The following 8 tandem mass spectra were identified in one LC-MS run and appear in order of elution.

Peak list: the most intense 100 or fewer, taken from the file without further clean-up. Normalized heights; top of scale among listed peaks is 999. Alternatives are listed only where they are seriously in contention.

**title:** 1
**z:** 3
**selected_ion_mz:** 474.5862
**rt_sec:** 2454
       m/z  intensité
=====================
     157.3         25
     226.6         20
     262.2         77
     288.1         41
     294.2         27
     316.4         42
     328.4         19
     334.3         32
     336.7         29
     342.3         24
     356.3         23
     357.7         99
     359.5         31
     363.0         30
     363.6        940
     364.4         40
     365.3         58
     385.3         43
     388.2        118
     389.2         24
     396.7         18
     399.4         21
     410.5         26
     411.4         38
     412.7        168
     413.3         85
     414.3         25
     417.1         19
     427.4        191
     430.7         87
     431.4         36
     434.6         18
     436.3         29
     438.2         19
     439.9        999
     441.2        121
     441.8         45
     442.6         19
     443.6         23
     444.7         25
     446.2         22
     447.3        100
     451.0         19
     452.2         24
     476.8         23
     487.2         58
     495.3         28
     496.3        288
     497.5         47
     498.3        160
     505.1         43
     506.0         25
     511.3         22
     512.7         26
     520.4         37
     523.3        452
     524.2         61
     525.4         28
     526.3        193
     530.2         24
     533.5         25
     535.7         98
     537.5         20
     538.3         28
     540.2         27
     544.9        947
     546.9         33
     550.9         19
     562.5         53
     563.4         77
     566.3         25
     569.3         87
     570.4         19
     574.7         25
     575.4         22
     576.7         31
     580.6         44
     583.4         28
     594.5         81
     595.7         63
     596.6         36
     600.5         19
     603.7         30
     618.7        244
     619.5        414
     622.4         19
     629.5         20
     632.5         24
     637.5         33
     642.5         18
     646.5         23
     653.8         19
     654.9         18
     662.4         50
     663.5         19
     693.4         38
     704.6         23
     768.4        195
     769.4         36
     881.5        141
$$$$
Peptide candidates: {"EGFPIGKGLASAM[+15.9949]K": "near certain"}
Calculated monoisotopic mass: 1420.7384 Da | Matched intensity: 57% | Backbone bonds with an ion: 8 of 13
Fragment annotation: 294.2 (y2), 363.6 (y11^3), 412.7 (y12^3), 439.9 (y9^2), 441.2 (b9-H2O^2), 452.2 (y4), 496.3 (y10^2), 523.3 (y5), 524.2 (y5 13C), 526.3 (b5-H2O), 544.9 (y11^2), 618.7 (y12^2), 693.4 (y7), 768.4 (b8-H2O), 769.4 (b8-H2O 13C), 881.5 (b9-H2O)

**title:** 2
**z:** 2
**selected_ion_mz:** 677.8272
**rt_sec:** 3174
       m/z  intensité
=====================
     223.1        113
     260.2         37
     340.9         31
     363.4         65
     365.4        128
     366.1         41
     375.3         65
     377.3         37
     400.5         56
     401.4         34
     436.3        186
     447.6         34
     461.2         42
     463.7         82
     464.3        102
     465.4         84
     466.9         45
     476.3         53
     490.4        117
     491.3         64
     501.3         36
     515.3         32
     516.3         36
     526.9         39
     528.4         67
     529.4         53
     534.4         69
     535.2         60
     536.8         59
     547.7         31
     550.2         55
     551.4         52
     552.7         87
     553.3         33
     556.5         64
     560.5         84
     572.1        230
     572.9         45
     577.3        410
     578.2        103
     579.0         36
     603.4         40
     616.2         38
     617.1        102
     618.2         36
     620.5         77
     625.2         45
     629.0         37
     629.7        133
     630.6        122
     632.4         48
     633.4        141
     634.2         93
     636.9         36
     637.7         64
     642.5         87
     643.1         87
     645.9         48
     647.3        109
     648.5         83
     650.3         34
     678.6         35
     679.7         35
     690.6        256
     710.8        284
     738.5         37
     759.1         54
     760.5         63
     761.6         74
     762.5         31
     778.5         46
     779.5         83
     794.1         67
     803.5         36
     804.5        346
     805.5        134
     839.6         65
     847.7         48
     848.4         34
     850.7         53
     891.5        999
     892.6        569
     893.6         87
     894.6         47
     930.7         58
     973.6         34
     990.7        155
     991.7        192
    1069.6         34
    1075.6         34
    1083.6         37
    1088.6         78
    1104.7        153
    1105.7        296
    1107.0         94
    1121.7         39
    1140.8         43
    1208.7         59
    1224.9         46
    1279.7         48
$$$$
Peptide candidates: {"SYNVSNLSDDLK": "near certain"}
Calculated monoisotopic mass: 1353.6412 Da | Matched intensity: 46% | Backbone bonds with an ion: 9 of 11
Fragment annotation: 223.1 (a2), 365.4 (b3), 375.3 (y3), 436.3 (a4), 464.3 (b4), 490.4 (y4), 534.4 (b5-NH3), 551.4 (b5), 560.5 (y5-NH3), 577.3 (y5), 578.2 (y5 13C), 647.3 (b6-H2O), 690.6 (y6), 760.5 (b7-H2O), 778.5 (b7), 804.5 (y7), 805.5 (y7 13C), 891.5 (y8), 892.6 (y8 13C), 973.6 (y9-NH3), 990.7 (y9), 1104.7 (y10), 1208.7 (b11)

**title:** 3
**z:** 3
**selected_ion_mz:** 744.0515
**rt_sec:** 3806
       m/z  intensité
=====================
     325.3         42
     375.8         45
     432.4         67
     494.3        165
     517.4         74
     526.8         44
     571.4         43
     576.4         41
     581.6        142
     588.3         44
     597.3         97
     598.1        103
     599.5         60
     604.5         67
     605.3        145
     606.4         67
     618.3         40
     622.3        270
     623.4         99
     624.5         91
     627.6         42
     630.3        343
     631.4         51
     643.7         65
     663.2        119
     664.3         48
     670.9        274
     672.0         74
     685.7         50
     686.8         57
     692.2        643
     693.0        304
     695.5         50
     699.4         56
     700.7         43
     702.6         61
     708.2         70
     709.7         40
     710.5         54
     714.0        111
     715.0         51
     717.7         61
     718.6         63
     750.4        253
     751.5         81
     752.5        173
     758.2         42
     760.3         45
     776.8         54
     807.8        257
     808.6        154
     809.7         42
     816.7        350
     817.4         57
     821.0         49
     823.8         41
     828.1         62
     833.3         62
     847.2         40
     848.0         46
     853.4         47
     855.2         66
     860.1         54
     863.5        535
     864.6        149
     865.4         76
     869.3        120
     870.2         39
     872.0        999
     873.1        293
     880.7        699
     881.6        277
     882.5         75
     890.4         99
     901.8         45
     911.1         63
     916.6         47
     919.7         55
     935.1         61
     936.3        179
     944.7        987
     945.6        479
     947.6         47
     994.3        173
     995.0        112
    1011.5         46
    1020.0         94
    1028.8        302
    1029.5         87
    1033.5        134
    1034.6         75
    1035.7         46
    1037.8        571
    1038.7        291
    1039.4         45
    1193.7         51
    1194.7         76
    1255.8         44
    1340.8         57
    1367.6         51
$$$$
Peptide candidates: {"GVSVKQQYFC[+57.0215]GILKQFGDR": "near certain"}
Calculated monoisotopic mass: 2229.1365 Da | Matched intensity: 51% | Backbone bonds with an ion: 14 of 18
Fragment annotation: 494.3 (y4), 517.4 (y9^2), 597.3 (y10^2), 605.3 (y5-NH3), 606.4 (y5-NH3 13C), 622.3 (y5), 623.4 (y5 13C), 630.3 (y15^3), 663.2 (y16^3), 670.9 (y11^2), 692.2 (y17^3), 750.4 (y6), 751.5 (y6 13C), 752.5 (y12^2), 816.7 (y13^2), 863.5 (y7), 864.6 (y7 13C), 869.3 (b15^2), 880.7 (y14^2), 890.4 (b8), 944.7 (y15^2), 994.3 (y16^2), 1028.8 (b18^2), 1033.5 (y9), 1034.6 (y9 13C), 1037.8 (y17^2), 1193.7 (y10), 1340.8 (y11), 1367.6 (b12)

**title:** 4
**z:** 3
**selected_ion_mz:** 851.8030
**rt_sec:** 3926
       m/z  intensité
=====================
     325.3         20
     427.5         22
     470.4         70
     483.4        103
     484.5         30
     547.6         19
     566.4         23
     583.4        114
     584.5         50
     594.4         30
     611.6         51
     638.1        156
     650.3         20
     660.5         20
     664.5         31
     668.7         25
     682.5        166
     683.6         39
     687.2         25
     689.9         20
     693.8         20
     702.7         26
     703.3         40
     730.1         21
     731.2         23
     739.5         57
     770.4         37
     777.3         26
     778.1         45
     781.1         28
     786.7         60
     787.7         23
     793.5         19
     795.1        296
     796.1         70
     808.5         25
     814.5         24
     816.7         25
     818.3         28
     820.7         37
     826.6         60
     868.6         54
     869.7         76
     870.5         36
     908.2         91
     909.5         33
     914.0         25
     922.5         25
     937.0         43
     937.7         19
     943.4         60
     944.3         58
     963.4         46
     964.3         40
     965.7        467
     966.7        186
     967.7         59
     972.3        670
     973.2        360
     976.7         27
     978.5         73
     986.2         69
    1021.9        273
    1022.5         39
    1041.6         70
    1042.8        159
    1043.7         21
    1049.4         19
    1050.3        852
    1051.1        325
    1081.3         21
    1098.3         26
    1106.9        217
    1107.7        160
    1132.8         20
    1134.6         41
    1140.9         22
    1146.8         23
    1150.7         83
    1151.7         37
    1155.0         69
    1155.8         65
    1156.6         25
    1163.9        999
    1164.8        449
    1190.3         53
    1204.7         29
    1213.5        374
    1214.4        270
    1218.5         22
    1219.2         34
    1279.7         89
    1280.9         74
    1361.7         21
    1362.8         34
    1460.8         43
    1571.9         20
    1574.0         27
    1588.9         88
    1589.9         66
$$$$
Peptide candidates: {"KVNLGVGAYRTDEGQPWVLPVVR": "near certain"}
Calculated monoisotopic mass: 2552.3863 Da | Matched intensity: 63% | Backbone bonds with an ion: 17 of 22
Fragment annotation: 325.3 (b3-NH3), 470.4 (y4), 483.4 (y8^2), 566.4 (y5-NH3), 583.4 (y5), 584.5 (y5 13C), 594.4 (b6-NH3), 611.6 (b6), 638.1 (b12^2), 664.5 (y6-H2O), 682.5 (y6), 683.6 (y6 13C), 795.1 (b15^2), 826.6 (y14^2), 868.6 (y7), 908.2 (y15^2), 965.7 (y8), 966.7 (y8 13C), 972.3 (y17^2), 986.2 (b18^2), 1021.9 (y18^2), 1042.8 (b19^2), 1050.3 (y19^2), 1106.9 (y20^2), 1150.7 (y10), 1151.7 (y10 13C), 1163.9 (y21^2), 1190.3 (b22^2), 1213.5 (y22^2), 1279.7 (y11), 1280.9 (y11 13C), 1460.8 (b14), 1588.9 (b15), 1589.9 (b15 13C)

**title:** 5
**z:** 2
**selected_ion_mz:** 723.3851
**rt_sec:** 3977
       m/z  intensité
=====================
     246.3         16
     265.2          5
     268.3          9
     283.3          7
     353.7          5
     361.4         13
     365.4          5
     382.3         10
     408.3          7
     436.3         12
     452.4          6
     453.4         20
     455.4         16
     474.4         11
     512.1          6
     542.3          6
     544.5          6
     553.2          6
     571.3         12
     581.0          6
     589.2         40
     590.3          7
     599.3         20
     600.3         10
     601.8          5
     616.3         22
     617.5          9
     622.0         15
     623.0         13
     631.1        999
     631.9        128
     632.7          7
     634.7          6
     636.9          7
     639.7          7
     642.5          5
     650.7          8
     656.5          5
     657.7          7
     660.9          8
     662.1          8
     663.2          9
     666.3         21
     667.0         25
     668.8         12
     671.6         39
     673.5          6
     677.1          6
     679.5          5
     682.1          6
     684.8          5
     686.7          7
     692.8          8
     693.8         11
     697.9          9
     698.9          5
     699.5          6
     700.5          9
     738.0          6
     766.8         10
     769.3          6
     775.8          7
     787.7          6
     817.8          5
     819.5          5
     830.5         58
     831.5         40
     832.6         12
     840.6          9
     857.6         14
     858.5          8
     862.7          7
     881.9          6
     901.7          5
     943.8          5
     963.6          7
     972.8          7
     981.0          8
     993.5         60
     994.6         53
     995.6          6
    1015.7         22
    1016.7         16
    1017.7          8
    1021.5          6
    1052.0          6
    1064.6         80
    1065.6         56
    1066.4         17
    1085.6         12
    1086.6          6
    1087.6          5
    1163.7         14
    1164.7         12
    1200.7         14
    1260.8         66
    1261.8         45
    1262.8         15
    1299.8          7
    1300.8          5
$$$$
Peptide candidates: {"NAPVAYLQDLDVK": "near certain"}
Calculated monoisotopic mass: 1444.7562 Da | Matched intensity: 61% | Backbone bonds with an ion: 6 of 12
Fragment annotation: 589.2 (y5), 590.3 (y5 13C), 616.3 (b6), 617.5 (b6 13C), 631.1 (y11^2), 666.3 (y12^2), 830.5 (y7), 831.5 (y7 13C), 993.5 (y8), 1064.6 (y9), 1065.6 (y9 13C), 1260.8 (y11), 1261.8 (y11 13C)

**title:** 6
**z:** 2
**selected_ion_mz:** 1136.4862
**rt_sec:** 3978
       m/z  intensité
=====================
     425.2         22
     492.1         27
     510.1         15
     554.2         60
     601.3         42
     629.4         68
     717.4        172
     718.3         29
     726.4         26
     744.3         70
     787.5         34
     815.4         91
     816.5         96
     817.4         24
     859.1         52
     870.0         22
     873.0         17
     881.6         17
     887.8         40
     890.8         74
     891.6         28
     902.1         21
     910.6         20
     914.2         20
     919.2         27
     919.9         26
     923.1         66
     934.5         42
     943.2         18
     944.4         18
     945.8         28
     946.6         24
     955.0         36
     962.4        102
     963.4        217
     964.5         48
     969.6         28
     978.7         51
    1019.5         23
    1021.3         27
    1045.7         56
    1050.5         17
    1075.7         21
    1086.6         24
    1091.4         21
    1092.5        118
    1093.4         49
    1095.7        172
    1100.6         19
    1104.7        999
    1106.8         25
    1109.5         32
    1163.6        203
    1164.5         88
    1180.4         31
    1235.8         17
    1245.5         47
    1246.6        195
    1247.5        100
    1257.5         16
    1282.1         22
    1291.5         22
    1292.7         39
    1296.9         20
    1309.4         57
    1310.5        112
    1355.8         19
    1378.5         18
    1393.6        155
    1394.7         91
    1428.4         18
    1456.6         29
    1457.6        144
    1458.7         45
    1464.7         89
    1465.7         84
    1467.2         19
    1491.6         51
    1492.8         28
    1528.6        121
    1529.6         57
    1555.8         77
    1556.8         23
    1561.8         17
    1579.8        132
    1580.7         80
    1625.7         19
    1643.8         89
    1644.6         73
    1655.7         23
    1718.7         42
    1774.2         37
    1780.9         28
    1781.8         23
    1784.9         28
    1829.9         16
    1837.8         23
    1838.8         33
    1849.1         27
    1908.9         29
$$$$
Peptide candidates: {"SFEAGHDAFM[+15.9949]AEFVYEYSR": "near certain"}
Calculated monoisotopic mass: 2270.9579 Da | Matched intensity: 45% | Backbone bonds with an ion: 15 of 18
Fragment annotation: 425.2 (y3), 492.1 (b5), 554.2 (y4), 601.3 (a6), 629.4 (b6), 717.4 (y5), 718.3 (y5 13C), 726.4 (b7-H2O), 744.3 (b7), 787.5 (a8), 815.4 (b8), 816.5 (y6), 817.4 (y6 13C), 934.5 (a9), 944.4 (b9-H2O), 955.0 (y16^2), 962.4 (b9), 963.4 (y7), 964.5 (y7 13C), 1019.5 (y17^2), 1091.4 (b10-H2O), 1092.5 (y8), 1093.4 (y8 13C), 1109.5 (b10), 1163.6 (y9), 1164.5 (y9 13C), 1180.4 (b11), 1291.5 (b12-H2O), 1292.7 (y10-H2O), 1309.4 (b12), 1310.5 (y10), 1456.6 (b13), 1457.6 (y11), 1458.7 (y11 13C), 1528.6 (y12), 1529.6 (y12 13C), 1555.8 (b14), 1556.8 (b14 13C), 1625.7 (y13-H2O), 1643.8 (y13), 1718.7 (b15), 1780.9 (y14), 1781.8 (y14 13C), 1829.9 (b16-H2O), 1837.8 (y15), 1908.9 (y16)

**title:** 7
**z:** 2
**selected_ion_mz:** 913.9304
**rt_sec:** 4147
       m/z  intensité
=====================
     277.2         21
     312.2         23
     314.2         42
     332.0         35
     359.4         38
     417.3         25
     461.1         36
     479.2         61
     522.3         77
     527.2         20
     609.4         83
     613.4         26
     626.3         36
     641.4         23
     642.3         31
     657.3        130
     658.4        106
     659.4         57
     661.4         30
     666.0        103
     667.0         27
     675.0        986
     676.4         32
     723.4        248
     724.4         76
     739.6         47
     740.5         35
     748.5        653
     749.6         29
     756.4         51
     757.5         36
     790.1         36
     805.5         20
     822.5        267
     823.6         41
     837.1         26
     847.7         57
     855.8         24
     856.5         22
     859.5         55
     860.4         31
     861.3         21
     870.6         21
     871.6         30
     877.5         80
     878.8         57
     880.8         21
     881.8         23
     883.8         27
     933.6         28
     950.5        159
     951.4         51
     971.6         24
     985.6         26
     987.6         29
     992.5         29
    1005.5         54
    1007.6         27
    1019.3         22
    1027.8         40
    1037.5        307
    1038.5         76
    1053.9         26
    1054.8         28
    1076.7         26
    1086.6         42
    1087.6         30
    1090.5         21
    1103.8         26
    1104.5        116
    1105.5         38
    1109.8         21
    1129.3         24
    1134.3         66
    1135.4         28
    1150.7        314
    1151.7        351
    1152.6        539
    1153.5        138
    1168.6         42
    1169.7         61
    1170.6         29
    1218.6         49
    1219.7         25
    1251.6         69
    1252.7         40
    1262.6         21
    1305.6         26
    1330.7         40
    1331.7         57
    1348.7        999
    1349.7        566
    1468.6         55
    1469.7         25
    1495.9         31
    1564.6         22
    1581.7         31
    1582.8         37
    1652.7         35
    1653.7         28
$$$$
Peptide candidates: {"DSEFPVDSQVNSYLAR": "near certain"}
Calculated monoisotopic mass: 1825.8483 Da | Matched intensity: 73% | Backbone bonds with an ion: 13 of 15
Fragment annotation: 314.2 (b3-H2O), 332.0 (b3), 359.4 (y3), 461.1 (b4-H2O), 479.2 (b4), 522.3 (y4), 609.4 (y5), 626.3 (y11^2), 657.3 (b6-H2O), 666.0 (y12-H2O^2), 675.0 (y12^2), 723.4 (y6), 724.4 (y6 13C), 748.5 (y13^2), 805.5 (y7-NH3), 822.5 (y7), 823.6 (y7 13C), 877.5 (b8), 933.6 (y8-NH3), 950.5 (y8), 951.4 (y8 13C), 1005.5 (b9), 1037.5 (y9), 1038.5 (y9 13C), 1104.5 (b10), 1105.5 (b10 13C), 1152.6 (y10), 1153.5 (y10 13C), 1218.6 (b11), 1219.7 (b11 13C), 1251.6 (y11), 1252.7 (y11 13C), 1305.6 (b12), 1330.7 (y12-H2O), 1331.7 (y12-NH3), 1348.7 (y12), 1349.7 (y12 13C), 1468.6 (b13), 1469.7 (b13 13C), 1495.9 (y13), 1581.7 (b14), 1582.8 (b14 13C), 1652.7 (b15), 1653.7 (b15 13C)

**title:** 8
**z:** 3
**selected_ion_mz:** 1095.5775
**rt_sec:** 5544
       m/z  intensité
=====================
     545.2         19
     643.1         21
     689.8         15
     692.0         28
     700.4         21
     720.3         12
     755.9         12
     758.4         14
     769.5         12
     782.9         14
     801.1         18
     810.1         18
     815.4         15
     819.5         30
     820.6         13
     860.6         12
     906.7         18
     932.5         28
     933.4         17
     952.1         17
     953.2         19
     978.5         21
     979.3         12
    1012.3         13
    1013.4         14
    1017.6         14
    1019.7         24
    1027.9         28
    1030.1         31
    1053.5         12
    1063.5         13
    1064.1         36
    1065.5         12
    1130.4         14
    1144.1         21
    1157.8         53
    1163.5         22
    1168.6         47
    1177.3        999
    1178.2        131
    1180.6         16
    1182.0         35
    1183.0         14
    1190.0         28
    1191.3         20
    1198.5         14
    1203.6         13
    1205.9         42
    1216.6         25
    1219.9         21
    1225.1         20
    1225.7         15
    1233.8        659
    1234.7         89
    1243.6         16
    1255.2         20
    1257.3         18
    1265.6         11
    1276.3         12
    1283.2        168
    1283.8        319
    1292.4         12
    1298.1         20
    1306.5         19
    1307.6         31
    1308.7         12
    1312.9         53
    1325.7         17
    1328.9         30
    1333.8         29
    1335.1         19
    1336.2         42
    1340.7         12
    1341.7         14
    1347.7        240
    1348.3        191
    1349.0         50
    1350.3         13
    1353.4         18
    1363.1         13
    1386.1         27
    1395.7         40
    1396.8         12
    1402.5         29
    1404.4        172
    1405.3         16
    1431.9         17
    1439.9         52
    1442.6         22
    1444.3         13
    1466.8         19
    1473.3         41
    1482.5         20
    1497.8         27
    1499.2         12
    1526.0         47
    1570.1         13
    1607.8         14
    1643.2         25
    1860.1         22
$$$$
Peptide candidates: {"AYGDALEVIPSTLAENAGLNPISTVTELRNR": "very likely"}
Calculated monoisotopic mass: 3283.7048 Da | Matched intensity: 50% | Backbone bonds with an ion: 8 of 30
Fragment annotation: 700.4 (y12^2), 819.5 (b8), 820.6 (b8 13C), 932.5 (b9), 933.4 (b9 13C), 1177.3 (y22^2), 1233.8 (y23^2), 1283.2 (y24^2), 1347.7 (y25^2), 1404.4 (y26^2), 1439.9 (y27^2), 1526.0 (y29^2)

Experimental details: This sample is of Gallus gallus origin. Conditions of this sample: material: spermatozoa. Proteolysis: trypsin. The instrument was LTQ Orbitrap Velos. The fragment scans are low resolution (about ±0.5 m/z).